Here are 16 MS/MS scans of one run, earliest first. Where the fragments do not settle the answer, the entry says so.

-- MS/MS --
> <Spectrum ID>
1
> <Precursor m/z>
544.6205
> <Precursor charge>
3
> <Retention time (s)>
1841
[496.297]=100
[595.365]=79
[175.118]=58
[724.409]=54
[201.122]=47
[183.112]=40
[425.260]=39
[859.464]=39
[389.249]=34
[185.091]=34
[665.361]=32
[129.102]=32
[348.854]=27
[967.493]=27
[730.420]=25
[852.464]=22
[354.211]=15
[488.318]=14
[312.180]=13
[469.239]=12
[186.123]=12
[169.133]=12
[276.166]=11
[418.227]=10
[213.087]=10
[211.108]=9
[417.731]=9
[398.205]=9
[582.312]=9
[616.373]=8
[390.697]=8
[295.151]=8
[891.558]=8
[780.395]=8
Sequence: DPGKAPVDQEVAIHR
Confidence: secure, 99%
Modified residues: none; Explained intensity: 65%; Protein match: Small ribosomal subunit protein uS10 (rps20, P23403); Residues: 5-19; Precursor neutral mass: 1630.840 Da; Residues whose order the peaks leave open: D1-P2, G3-K4, P6-V7
Fragment annotation:
| m/z | ion |
|---|---|
| 496.30 | y4+ |
| 595.37 | y5+ |
| 175.12 | y1+ |
| 724.41 | y6+ |
| 425.26 | y3+ |
| 185.09 | a2+ |
| 665.36 | b7+ |
| 967.49 | y8+ |
| 852.46 | y7+ |
| 354.21 | internal-PGKA |
| 312.18 | y2+ |
| 469.24 | b5+ |
| 186.12 | internal-GK |
| 418.23 | y7-NH3++ |
| 213.09 | b2+ |
| 417.73 | y7-H2O++ |
| 398.21 | b4+ |
| 582.31 | y10++ |
| 390.70 | b8++ |
| 295.15 | y2-NH3+ |
| 780.40 | b8+ |

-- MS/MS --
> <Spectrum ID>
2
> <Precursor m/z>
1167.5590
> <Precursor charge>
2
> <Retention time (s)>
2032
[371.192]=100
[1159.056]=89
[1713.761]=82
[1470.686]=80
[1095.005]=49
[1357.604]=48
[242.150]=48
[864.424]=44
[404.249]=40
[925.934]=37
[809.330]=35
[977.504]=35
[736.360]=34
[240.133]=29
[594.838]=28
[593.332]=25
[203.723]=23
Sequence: IQEIHDQLETTNSEYEKEK
Confidence: probable, 90%
Modified residues: none; Explained intensity: 77%; Protein match: 60 kDa heat shock protein, mitochondrial (hspd1.L, A0A1L8EX90); Residues: 371-389; Precursor neutral mass: 2333.103 Da; Residues whose order the peaks leave open: I1-Q2, E9-E16, K17-K19
Fragment annotation:
| m/z | ion |
|---|---|
| 371.19 | b3+ |
| 1159.06 | precursor-NH3++ |
| 1713.76 | y14+ |
| 1470.69 | y12+ |
| 1357.60 | y11+ |
| 242.15 | b2+ |
| 864.42 | b7+ |
| 404.25 | y3+ |
| 925.93 | y15++ |
| 977.50 | b8+ |
| 736.36 | b6+ |

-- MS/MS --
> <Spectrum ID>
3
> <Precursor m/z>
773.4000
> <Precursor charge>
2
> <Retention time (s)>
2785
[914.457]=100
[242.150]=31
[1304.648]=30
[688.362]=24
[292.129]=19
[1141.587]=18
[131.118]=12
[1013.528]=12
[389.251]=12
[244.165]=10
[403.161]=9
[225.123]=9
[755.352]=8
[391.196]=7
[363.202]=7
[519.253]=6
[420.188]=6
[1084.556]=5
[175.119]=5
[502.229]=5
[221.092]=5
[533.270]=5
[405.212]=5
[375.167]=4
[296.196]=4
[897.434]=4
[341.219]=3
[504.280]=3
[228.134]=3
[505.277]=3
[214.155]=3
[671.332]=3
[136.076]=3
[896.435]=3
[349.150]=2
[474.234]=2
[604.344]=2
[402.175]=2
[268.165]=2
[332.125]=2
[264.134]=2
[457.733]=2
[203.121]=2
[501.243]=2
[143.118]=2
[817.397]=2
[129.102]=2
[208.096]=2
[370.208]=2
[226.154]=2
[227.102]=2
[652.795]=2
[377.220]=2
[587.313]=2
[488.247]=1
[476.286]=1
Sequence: IQYGAVPEPSDTLR
Confidence: secure, 99%
Modified residues: none; Explained intensity: 77%; Precursor neutral mass: 1544.785 Da; Residues whose order the peaks leave open: I1-Q2, P9-S10, T12-L13
Fragment annotation:
| m/z | ion |
|---|---|
| 914.46 | y8+ |
| 242.15 | b2+ |
| 1304.65 | y12+ |
| 688.36 | y6+ |
| 292.13 | internal-QY |
| 1141.59 | y11+ |
| 1013.53 | y9+ |
| 389.25 | y3+ |
| 225.12 | b2-NH3+ |
| 391.20 | internal-YGAV |
| 420.19 | internal-QYGA |
| 1084.56 | y10+ |
| 175.12 | y1+ |
| 221.09 | internal-YG |
| 533.27 | b5+ |
| 405.21 | b3+ |
| 897.43 | y8-NH3+ |
| 504.28 | y4+ |
| 228.13 | internal-GAV |
| 505.28 | a5+ |
| 214.16 | a2+ |
| 671.33 | y6-NH3+ |
| 136.08 | immonium Y |
| 349.15 | internal-QYG |
| 268.17 | internal-AVP |
| 264.13 | internal-QY-CO |
| 457.73 | y8++ |
| 817.40 | y7+ |
| 227.10 | internal-PE |
| 377.22 | a3+ |

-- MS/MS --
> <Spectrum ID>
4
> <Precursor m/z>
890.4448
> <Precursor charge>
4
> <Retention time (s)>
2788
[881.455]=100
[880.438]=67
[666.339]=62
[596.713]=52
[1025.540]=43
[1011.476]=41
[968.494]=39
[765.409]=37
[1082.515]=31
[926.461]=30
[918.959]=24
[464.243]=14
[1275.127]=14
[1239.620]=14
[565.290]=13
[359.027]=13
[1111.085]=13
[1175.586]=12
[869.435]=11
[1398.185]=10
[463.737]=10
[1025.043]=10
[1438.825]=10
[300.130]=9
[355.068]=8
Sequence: TERPVNSAAVSPIYDHVVLGGGQEAMDVTTTSTR
Confidence: probable, 90%
Modified residues: none; Explained intensity: 66%; Protein match: Eukaryotic translation initiation factor 3 subunit I (eif3i, Q66J51); Residues: 228-261; Precursor neutral mass: 3557.750 Da; Residues whose order the peaks leave open: T1-A9, S11-P12, I13-H16, G20-E24, T31-R34
Fragment annotation:
| m/z | ion |
|---|---|
| 880.44 | y8+ |
| 666.34 | y6+ |
| 1025.54 | b10+ |
| 1011.48 | y9+ |
| 968.49 | b18++ |
| 765.41 | y7+ |
| 1082.52 | y10+ |
| 926.46 | b9+ |
| 918.96 | b17++ |
| 464.24 | y4+ |
| 565.29 | y5+ |
| 1175.59 | y22++ |
| 869.44 | b16++ |
| 463.74 | b9++ |
| 1025.04 | b19++ |
| 300.13 | internal-GGGQ |

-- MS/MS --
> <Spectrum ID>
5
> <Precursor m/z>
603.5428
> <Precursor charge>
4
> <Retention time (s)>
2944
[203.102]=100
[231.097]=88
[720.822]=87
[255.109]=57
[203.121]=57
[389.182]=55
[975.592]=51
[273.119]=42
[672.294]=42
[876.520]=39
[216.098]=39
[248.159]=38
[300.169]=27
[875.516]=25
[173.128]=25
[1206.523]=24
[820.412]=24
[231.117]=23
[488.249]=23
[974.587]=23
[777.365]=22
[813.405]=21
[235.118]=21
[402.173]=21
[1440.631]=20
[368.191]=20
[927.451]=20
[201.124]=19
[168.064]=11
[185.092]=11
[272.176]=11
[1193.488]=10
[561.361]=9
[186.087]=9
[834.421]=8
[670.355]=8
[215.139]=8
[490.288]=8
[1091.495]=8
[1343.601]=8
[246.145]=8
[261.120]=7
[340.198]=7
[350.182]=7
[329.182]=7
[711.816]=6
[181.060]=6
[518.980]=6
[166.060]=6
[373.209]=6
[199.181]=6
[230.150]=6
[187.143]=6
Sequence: TEISQWILPHDYDHADLETK
Confidence: probable, 90%
Modified residues: none; Explained intensity: 40%; Protein match: reticulocalbin 3 L homeolog isoform X1 (rcn3.L, A0A8J0T8K1); Residues: 262-281; Precursor neutral mass: 2410.142 Da; Residues whose order the peaks leave open: T1-E2, I3-I7, Y12-D13, H14-D16, L17-E18, T19-K20
Fragment annotation:
| m/z | ion |
|---|---|
| 203.10 | a2+ |
| 231.10 | b2+ |
| 720.82 | y12++ |
| 672.29 | y11++ |
| 248.16 | y2+ |
| 1206.52 | y10+ |
| 777.37 | y13++ |
| 813.41 | y7+ |
| 402.17 | internal-SQW |
| 1440.63 | y12+ |
| 490.29 | y4+ |
| 1091.50 | y9+ |
| 329.18 | internal-ISQ |
| 711.82 | y12-H2O++ |
| 230.15 | y2-H2O+ |

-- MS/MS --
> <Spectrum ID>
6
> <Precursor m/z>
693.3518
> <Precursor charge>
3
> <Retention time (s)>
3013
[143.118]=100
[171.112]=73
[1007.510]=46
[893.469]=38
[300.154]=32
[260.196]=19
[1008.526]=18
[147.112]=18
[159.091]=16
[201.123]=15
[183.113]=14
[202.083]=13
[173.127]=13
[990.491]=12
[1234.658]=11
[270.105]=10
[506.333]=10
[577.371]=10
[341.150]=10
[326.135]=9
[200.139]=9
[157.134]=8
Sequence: AVEVDATASNLNSNDAFVLK
Confidence: probable, 90%
Modified residues: none; Explained intensity: 73%; Precursor neutral mass: 2077.034 Da; Residues whose order the peaks leave open: A1-V2, V4-L11, S13-D15, F17-V18
Fragment annotation:
| m/z | ion |
|---|---|
| 143.12 | a2+ |
| 171.11 | b2+ |
| 1007.51 | y9+ |
| 893.47 | y8+ |
| 300.15 | b3+ |
| 260.20 | y2+ |
| 147.11 | y1+ |
| 202.08 | internal-SN |
| 990.49 | y9-NH3+ |
| 506.33 | y4+ |
| 577.37 | y5+ |

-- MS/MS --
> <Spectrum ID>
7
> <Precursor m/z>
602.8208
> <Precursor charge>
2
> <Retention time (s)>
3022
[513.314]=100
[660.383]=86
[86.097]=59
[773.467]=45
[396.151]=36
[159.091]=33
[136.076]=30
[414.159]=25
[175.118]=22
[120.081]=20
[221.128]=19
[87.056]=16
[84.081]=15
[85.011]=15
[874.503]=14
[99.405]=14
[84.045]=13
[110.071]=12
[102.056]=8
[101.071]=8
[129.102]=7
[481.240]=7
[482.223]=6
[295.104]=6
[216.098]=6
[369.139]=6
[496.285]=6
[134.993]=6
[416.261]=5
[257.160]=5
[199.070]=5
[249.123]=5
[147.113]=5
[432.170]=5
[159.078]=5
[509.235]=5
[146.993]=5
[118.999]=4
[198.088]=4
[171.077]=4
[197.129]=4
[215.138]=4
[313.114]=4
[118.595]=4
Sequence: ESNTLFPAGLR
Confidence: secure, 99%
Modified residues: none; Explained intensity: 64%; Protein match: Ubiquitin carboxyl-terminal hydrolase 24 (XELAEV_18023036mg, A0A974D4C1); Residues: 1319-1329; Precursor neutral mass: 1203.627 Da; Residues whose order the peaks leave open: E1-N3, A8-L10
Fragment annotation:
| m/z | ion |
|---|---|
| 513.31 | y5+ |
| 660.38 | y6+ |
| 86.10 | immonium L/I |
| 773.47 | y7+ |
| 414.16 | b4-H2O+ |
| 175.12 | y1+ |
| 120.08 | immonium F |
| 87.06 | immonium N |
| 874.50 | y8+ |
| 84.05 | immonium E-H2O |
| 102.06 | a1+ |
| 216.10 | internal-NT |
| 496.29 | y5-NH3+ |
| 416.26 | y4+ |
| 257.16 | y5++ |
| 199.07 | b2-H2O+ |
| 432.17 | b4+ |
| 198.09 | internal-NT-H2O |
| 197.13 | internal-TL-H2O |
| 215.14 | internal-TL |
| 313.11 | b3-H2O+ |

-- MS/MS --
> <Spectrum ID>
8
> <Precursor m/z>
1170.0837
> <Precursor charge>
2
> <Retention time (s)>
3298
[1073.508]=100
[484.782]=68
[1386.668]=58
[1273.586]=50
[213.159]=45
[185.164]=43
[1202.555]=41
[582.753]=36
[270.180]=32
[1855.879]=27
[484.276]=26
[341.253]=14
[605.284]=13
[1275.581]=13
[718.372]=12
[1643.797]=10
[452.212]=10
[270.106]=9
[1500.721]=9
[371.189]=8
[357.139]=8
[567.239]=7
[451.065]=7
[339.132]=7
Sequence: IVGVDPDGSILAEPEELNQTDK
Confidence: probable, 90%
Modified residues: none; Explained intensity: 74%; Precursor neutral mass: 2338.153 Da; Residues whose order the peaks leave open: I1-V2, V4-D5, P6-D7, G8-I10, P14-E16, N18-K22
Fragment annotation:
| m/z | ion |
|---|---|
| 1073.51 | y9+ |
| 1386.67 | y12+ |
| 1273.59 | y11+ |
| 213.16 | b2+ |
| 185.16 | a2+ |
| 1202.56 | y10+ |
| 270.18 | b3+ |
| 1855.88 | y17+ |
| 484.28 | b5+ |
| 605.28 | y5+ |
| 718.37 | y6+ |
| 1643.80 | y15+ |
| 270.11 | internal-PDG |
| 371.19 | internal-VGVD |
| 357.14 | internal-PDGS |

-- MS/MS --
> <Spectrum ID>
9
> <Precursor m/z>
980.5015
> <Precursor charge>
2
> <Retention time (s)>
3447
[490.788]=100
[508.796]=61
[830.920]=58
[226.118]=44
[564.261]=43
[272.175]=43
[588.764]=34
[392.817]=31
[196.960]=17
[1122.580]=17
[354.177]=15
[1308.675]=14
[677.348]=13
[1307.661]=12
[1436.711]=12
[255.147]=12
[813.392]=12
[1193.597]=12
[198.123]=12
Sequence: WLPQQNAANFLLSTNDK
Confidence: probable, 90%
Modified residues: none; Explained intensity: 38%; Precursor neutral mass: 1958.988 Da; Residues whose order the peaks leave open: W1-L2, P3-Q5, N6-A7, A8-L11, S13-K17
Fragment annotation:
| m/z | ion |
|---|---|
| 830.92 | y15++ |
| 564.26 | y5+ |
| 272.18 | a2+ |
| 1122.58 | y10+ |
| 354.18 | internal-PQQ |
| 1308.68 | y12+ iso1 |
| 677.35 | y6+ |
| 1307.66 | y12+ |

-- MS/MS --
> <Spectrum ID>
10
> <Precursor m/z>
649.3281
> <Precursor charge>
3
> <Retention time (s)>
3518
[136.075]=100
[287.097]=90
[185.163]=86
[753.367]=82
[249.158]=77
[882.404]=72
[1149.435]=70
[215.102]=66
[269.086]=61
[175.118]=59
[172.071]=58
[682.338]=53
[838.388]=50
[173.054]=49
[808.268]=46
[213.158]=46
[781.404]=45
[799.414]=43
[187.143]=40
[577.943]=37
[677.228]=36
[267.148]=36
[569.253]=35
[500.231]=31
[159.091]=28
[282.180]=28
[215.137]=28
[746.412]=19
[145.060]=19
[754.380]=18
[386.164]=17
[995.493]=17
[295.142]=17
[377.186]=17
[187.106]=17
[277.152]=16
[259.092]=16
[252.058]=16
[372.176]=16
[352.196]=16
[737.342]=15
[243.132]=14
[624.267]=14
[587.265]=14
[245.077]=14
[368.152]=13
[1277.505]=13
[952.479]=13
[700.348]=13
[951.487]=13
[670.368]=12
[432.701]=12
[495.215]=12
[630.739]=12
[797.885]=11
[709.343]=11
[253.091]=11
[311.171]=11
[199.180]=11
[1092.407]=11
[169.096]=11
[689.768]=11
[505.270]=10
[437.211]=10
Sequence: TLHDELEIIEGMKFDR
Confidence: secure, 99%
Modified residues: none; Explained intensity: 25%; Precursor neutral mass: 1944.962 Da; Residues whose order the peaks leave open: T1-L2, D4-L6, G11-K13, F14-D15
Fragment annotation:
| m/z | ion |
|---|---|
| 753.37 | y6+ |
| 882.40 | y7+ |
| 175.12 | y1+ |
| 838.39 | b7+ |
| 187.14 | a2+ |
| 577.94 | y14+++ |
| 215.14 | b2+ |
| 995.49 | y8+ |
| 377.19 | y6++ |
| 372.18 | internal-ELE |
| 352.20 | b3+ |
| 432.70 | y7-H2O++ |
| 495.22 | internal-LHDE |
| 797.89 | y13++ |
| 709.34 | b6+ |
| 437.21 | y3+ |

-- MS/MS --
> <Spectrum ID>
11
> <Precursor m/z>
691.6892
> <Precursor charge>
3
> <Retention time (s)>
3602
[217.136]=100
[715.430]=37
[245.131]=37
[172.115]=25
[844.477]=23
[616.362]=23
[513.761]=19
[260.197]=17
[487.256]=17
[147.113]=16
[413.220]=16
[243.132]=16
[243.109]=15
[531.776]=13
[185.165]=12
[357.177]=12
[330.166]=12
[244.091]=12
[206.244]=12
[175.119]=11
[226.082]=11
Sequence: MILESVANQDQEVNEILK
Confidence: probable, 90%
Modified residues: none; Explained intensity: 74%; Protein match: N-alpha-acetyltransferase 35, NatC auxiliary subunit (naa35.S, A0A1L8HP96); Residues: 668-685; Precursor neutral mass: 2072.046 Da; Residues whose order the peaks leave open: M1-I2, L3-E4, S5-Q11, N14-I16
Fragment annotation:
| m/z | ion |
|---|---|
| 217.14 | a2+ |
| 715.43 | y6+ |
| 245.13 | b2+ |
| 844.48 | y7+ |
| 616.36 | y5+ |
| 260.20 | y2+ |
| 487.26 | b4+ |
| 147.11 | y1+ |
| 243.13 | internal-LE |
| 243.11 | internal-NQ |
| 357.18 | internal-QEV |
| 330.17 | internal-LES |
| 244.09 | internal-QD |

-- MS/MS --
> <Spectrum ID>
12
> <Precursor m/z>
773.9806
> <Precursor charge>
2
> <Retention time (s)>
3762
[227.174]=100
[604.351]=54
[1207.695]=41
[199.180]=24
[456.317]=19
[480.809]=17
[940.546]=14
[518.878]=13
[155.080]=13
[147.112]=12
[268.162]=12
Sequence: ILIPGINEAVAPVLK
Confidence: probable, 90%
Modified residues: none; Explained intensity: 91%; Precursor neutral mass: 1545.947 Da; Residues whose order the peaks leave open: P4-I6, N7-A11, P12-L14
Fragment annotation:
| m/z | ion |
|---|---|
| 227.17 | b2+ |
| 604.35 | y12++ |
| 1207.70 | y12+ |
| 199.18 | a2+ |
| 456.32 | y4+ |
| 940.55 | y9+ |
| 155.08 | internal-PG |
| 147.11 | y1+ |
| 268.16 | internal-IPG |

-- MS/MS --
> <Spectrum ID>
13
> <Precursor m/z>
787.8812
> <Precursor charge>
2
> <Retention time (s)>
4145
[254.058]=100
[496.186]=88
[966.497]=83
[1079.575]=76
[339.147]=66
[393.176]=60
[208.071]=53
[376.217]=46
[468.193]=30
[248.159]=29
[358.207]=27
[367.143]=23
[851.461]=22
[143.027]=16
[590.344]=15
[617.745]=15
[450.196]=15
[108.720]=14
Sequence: HGWDINKDACLFR
Confidence: uncertain, 60%
Precursor neutral mass: 1573.748 Da
Fragment annotation:
| m/z | ion |
|---|---|
| 496.19 | b4+ |
| 966.50 | y8+ |
| 1079.58 | y9+ |

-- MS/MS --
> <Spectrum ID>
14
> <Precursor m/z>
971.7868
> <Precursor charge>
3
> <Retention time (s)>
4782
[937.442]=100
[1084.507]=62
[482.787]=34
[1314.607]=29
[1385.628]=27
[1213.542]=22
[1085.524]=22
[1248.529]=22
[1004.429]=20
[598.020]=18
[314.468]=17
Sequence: DQHDTFFLQDPALATEFPMEYLER
Confidence: probable, 90%
Modified residues: none; Explained intensity: 76%; Precursor neutral mass: 2912.339 Da; Residues whose order the peaks leave open: D1-F6, F7-L8, Q9-L13, P18-R24
Fragment annotation:
| m/z | ion |
|---|---|
| 937.44 | y7+ |
| 1084.51 | y8+ |
| 1314.61 | y10+ |
| 1385.63 | y11+ |
| 1213.54 | y9+ |
| 1085.52 | y18++ |
| 1004.43 | b8+ |

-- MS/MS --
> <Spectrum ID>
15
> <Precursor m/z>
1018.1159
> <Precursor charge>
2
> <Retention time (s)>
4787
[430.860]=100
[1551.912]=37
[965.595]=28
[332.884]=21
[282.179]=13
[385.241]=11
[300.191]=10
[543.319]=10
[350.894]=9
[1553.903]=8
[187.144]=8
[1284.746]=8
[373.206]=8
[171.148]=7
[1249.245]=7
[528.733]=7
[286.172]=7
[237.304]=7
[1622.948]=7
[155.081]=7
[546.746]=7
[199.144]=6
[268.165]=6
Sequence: VVTIAPGLFATPLLVGLPEK
Confidence: probable, 90%
Modified residues: none; Explained intensity: 45%; Precursor neutral mass: 2034.217 Da; Residues whose order the peaks leave open: P6-L8, F9-T11, P12-V15, G16-L17, P18-K20
Fragment annotation:
| m/z | ion |
|---|---|
| 1551.91 | y15+ |
| 965.60 | y9+ |
| 282.18 | b3-H2O+ |
| 385.24 | internal-VTIA |
| 300.19 | b3+ |
| 543.32 | y5+ |
| 1284.75 | y12+ |
| 373.21 | y3+ |
| 171.15 | a2+ |
| 1622.95 | y16+ |
| 199.14 | b2+ |
| 268.17 | internal-PGL |

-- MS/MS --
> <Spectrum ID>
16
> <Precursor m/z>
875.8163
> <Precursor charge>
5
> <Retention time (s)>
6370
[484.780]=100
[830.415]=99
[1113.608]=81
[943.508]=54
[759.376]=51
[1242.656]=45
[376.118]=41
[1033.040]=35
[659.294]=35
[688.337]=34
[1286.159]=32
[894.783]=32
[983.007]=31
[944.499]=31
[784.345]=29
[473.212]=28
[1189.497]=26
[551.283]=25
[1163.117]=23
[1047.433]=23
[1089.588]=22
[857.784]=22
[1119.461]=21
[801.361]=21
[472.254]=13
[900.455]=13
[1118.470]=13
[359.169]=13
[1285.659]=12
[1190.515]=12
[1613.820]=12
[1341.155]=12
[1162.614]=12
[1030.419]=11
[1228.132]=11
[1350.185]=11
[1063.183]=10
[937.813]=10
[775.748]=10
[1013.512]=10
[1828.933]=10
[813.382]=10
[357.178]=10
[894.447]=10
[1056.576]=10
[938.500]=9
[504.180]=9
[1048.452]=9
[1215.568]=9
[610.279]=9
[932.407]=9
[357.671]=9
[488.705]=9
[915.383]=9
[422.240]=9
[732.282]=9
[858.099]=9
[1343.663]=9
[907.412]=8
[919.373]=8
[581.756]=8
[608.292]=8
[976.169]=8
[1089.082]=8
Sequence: AAPFNNWMEGAMEDLQDMFIVHTIEEIEGLIAAHEQFK
Confidence: secure, 99%
Modified residues: none; Explained intensity: 62%; Precursor neutral mass: 4374.045 Da; Residues whose order the peaks leave open: A1-W7, E9-G10, M12-E13, L15-Q16, I20-V21, H22-I24, E25-I27, Q36-K38
Fragment annotation:
| m/z | ion |
|---|---|
| 830.42 | y7+ |
| 1113.61 | y10+ |
| 943.51 | y8+ |
| 759.38 | y6+ |
| 1242.66 | y11+ |
| 376.12 | internal-MED |
| 659.29 | internal-PFNNW |
| 688.34 | y5+ |
| 1286.16 | y22++ iso1 |
| 983.01 | y17++ |
| 784.35 | b7-NH3+ |
| 473.21 | internal-PFNN |
| 1189.50 | b11+ |
| 551.28 | y4+ |
| 1163.12 | y20++ iso1 |
| 801.36 | b7+ |
| 472.25 | y8++ |
| 1118.47 | b10+ |
| 359.17 | internal-PFN |
| 1285.66 | y22++ |
| 1613.82 | y14+ |
| 1341.16 | y23-NH3++ |
| 1162.61 | y20++ |
| 1228.13 | y21++ |
| 937.81 | y24+++ |
| 813.38 | y7-NH3+ |
| 357.18 | internal-DLQ |
| 1056.58 | y9+ |
| 932.41 | b8+ |
| 915.38 | b8-NH3+ |
| 422.24 | y3+ |
| 976.17 | y25+++ |
| 1089.08 | y19++ |

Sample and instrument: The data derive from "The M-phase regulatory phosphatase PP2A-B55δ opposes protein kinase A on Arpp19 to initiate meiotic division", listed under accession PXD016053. Taxonomy: Xenopus laevis. Proteins trypsin-digested overnight, desalted on ZipTip C18; nanoLC (50 cm PepMap C18, 98 min gradient) on Q Exactive Plus, full scan 70,000 resolution, HCD Top20 data-dependent MS/MS. Protein cleavage by trypsin. Recorded on Q Exactive Plus.